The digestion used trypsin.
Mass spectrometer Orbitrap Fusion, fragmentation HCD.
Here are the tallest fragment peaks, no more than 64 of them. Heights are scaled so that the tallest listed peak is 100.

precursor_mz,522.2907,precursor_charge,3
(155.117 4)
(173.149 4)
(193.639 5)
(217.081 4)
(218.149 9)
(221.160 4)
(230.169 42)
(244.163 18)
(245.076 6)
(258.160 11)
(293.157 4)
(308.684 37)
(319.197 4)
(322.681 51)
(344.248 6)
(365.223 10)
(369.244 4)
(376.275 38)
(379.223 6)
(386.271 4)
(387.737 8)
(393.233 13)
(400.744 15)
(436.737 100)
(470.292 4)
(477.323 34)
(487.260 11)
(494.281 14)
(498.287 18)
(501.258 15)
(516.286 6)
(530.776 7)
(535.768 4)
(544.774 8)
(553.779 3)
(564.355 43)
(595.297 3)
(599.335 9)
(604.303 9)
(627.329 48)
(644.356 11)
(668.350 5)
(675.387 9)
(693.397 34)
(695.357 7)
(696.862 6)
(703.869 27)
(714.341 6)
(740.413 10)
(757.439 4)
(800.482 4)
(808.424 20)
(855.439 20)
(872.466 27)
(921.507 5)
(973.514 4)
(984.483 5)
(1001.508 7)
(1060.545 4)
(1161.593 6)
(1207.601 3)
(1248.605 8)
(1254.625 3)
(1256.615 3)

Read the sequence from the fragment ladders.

The precursor sits at m/z 522.2907 with charge 3+, so the neutral mass is 1563.850 Da.

The y ions, taken from the C-terminus, build up from water plus a proton (19.018):
y1 376.275: +357.257 = K(+229.16)
y2 477.323: +101.048 = T
y3 564.355: +87.032 = S
y4 693.397: +129.042 = E
y5 808.424: +115.027 = D
y6 921.507: +113.083 = L/I
Spacing between the final y ion and MH+: 643.35 = an unassigned stretch

b ions, from the N-terminus, starting at a proton (1.007):
b1 386.271: +385.264 = R with the terminal +229.16
b3 644.356: +258.085 = possibly E + E
b4 757.439: +113.083 = L/I
b5 872.466: +115.027 = D
b6 1001.508: +129.042 = E
Final b -> MH+ less water: 545.34 = an unassigned stretch

The steps fix (tmt)-R<gap 258.085>LDESTK(tmt), where a mass stands for residues that they leave open. L = Leu or Ile.

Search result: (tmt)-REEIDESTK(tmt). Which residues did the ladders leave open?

EE accounts for the 258.085 gap (calc. 258.085).
The peptide's calculated mass is 1563.851 Da.

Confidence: 99%
Fragment assignments:
| m/z | ion |
|---|---|
| 376.28 | y1 |
| 477.32 | y2 |
| 564.36 | y3 |
| 693.40 | y4 |
| 808.42 | y5 |
| 921.51 | y6 |
| 386.27 | b1 |
| 193.64 | b1++ |
| 258.16 | b2++ |
| 644.36 | b3 |
| 322.68 | b3++ |
| 757.44 | b4 |
| 379.22 | b4++ |
| 872.47 | b5 |
| 436.74 | b5++ |
| 1001.51 | b6 |
| 501.26 | b6++ |
| 544.77 | b7++ |
| 595.30 | b8++ |
| 675.39 | y4-H2O |
| 498.29 | b2-NH3 |
| 627.33 | b3-NH3 |
| 740.41 | b4-NH3 |
| 855.44 | b5-NH3 |
| 984.48 | b6-NH3 |
| 535.77 | b7-H2O++ |
| 973.51 | a6 |
| 516.29 | precursor-H2O+++ |
| 217.08 | int. ES |
| 245.08 | int. DE |
| 230.17 | tag ion |